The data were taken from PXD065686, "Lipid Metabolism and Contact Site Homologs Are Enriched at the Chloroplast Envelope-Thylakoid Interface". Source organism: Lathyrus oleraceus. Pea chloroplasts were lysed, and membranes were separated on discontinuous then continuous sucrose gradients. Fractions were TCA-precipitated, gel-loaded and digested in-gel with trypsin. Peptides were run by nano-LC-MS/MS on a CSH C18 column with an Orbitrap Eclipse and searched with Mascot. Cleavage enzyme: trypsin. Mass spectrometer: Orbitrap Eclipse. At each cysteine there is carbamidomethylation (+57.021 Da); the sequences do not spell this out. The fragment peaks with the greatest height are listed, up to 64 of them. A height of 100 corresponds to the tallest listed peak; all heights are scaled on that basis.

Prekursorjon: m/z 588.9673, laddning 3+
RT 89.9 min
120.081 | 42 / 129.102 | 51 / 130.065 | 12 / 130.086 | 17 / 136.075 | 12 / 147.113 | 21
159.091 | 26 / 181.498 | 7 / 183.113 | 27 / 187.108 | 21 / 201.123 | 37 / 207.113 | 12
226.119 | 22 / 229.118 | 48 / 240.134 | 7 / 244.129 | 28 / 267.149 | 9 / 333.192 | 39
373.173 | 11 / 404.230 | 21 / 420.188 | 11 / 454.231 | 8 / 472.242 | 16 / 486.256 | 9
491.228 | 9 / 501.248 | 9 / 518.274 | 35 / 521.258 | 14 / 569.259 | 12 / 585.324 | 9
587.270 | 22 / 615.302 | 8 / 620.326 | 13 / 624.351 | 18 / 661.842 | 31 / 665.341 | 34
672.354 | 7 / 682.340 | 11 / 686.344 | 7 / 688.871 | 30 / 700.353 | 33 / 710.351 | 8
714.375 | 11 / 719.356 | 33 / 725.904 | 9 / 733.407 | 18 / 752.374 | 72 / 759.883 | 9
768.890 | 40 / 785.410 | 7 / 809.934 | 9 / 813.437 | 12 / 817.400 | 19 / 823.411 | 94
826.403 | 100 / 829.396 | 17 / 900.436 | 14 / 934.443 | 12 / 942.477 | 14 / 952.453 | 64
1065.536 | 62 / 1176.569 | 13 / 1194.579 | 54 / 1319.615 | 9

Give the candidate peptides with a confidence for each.
IDVDKELEASFNAWK (confidence 99%)

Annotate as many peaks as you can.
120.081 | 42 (imm. F) / 129.102 | 51 (y1-18) / 130.065 | 12 (?) / 130.086 | 17 (y1-17) / 136.075 | 12 (?) / 147.113 | 21 (y1)
159.091 | 26 (imm. W) / 181.498 | 7 (?) / 183.113 | 27 (?) / 187.108 | 21 (?) / 201.123 | 37 (a2) / 207.113 | 12 (?)
226.119 | 22 (?) / 229.118 | 48 (b2) / 240.134 | 7 (?) / 244.129 | 28 (internal-DK) / 267.149 | 9 (?) / 333.192 | 39 (y2)
373.173 | 11 (internal-DKE) / 404.230 | 21 (y3) / 420.188 | 11 (internal-ASFN) / 454.231 | 8 (?) / 472.242 | 16 (internal-VDKE) / 486.256 | 9 (internal-DKEL)
491.228 | 9 (?) / 501.248 | 9 (y4-17) / 518.274 | 35 (y4) / 521.258 | 14 (?) / 569.259 | 12 (?) / 585.324 | 9 (?)
587.270 | 22 (?) / 615.302 | 8 (b11-18(2+)) / 620.326 | 13 (?) / 624.351 | 18 (?) / 661.842 | 31 (y11(2+)) / 665.341 | 34 (y5)
672.354 | 7 (a6) / 682.340 | 11 (b6-18) / 686.344 | 7 (?) / 688.871 | 30 (?) / 700.353 | 33 (b6) / 710.351 | 8 (y12-18(2+))
714.375 | 11 (?) / 719.356 | 33 (y12(2+)) / 725.904 | 9 (?) / 733.407 | 18 (?) / 752.374 | 72 (y6) / 759.883 | 9 (y13-18(2+))
768.890 | 40 (y13(2+)) / 785.410 | 7 (?) / 809.934 | 9 (?) / 813.437 | 12 (b7) / 817.400 | 19 (y14-18(2+)) / 823.411 | 94 (y7)
826.403 | 100 (y14(2+)) / 829.396 | 17 (?) / 900.436 | 14 (?) / 934.443 | 12 (y8-18) / 942.477 | 14 (b8) / 952.453 | 64 (y8)
1065.536 | 62 (y9) / 1176.569 | 13 (y10-18) / 1194.579 | 54 (y10) / 1319.615 | 9 (?)